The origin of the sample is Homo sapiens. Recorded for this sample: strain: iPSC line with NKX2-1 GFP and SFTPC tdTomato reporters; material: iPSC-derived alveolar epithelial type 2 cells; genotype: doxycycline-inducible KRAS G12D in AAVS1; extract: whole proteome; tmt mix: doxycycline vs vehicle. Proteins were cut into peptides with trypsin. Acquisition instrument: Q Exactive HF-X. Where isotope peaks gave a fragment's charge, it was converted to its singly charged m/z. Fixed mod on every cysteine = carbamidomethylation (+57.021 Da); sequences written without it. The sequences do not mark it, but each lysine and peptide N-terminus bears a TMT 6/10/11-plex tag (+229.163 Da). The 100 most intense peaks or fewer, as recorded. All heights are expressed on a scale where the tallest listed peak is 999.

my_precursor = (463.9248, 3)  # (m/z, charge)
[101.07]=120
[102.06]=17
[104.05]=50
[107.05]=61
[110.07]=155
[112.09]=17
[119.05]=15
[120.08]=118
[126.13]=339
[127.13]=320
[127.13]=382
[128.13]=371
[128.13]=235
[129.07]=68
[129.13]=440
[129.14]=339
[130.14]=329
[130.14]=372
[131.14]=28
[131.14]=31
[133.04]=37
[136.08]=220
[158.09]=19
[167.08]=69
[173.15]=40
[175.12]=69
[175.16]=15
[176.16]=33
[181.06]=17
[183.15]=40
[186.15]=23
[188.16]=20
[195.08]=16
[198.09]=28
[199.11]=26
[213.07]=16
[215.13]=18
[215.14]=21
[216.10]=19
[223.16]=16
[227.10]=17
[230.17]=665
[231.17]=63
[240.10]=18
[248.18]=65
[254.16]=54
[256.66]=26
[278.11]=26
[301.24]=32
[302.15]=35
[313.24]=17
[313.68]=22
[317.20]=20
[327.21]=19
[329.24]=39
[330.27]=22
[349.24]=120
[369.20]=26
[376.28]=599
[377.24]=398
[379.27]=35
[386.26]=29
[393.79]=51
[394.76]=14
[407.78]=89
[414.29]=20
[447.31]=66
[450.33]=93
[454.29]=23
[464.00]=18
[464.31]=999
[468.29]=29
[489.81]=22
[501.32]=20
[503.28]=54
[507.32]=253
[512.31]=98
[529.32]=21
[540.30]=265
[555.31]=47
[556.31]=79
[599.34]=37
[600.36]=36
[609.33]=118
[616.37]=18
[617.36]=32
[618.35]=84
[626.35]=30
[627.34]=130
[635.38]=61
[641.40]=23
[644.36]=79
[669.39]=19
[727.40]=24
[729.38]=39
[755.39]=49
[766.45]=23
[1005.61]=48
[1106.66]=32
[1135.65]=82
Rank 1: FYSQQMK [0.99]
Chemical formula: C58[13C]8H102N12[15N]2O16S; Theoretical neutral mass: 1388.7528 Da; Mass error: -0.2 ppm; Cleavages seen: 6 of 6; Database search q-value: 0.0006; From protein: Son of sevenless homolog 1 (SOS1, Q07889); Location: 407-413; Protein's organism: Homo sapiens
Peaks accounted for: y1 (376.28), y2 (507.32), y2²⁺ (254.16), y3 (635.38), b1 (377.24), b2 (540.30), b3 (627.34), b4 (755.39), y3-H2O (617.36), y3-NH3 (618.35), b3-H2O (609.33), a1 (349.24), a2 (512.31), a3 (599.34), a4 (727.40), int(SQ-H2O) (198.09), int(SQ) (216.10), Imm-Q (101.07), Imm-M (104.05), Imm-F (120.08), Imm-Y (136.08), whole tag (230.17), tag reporter (126.13), tag reporter (127.13), tag reporter (127.13), tag reporter (128.13), tag reporter (128.13), tag reporter (129.13), tag reporter (129.14), tag reporter (130.14), tag reporter (130.14), tag reporter (131.14), tag reporter (131.14), whole tag M+1 (231.17)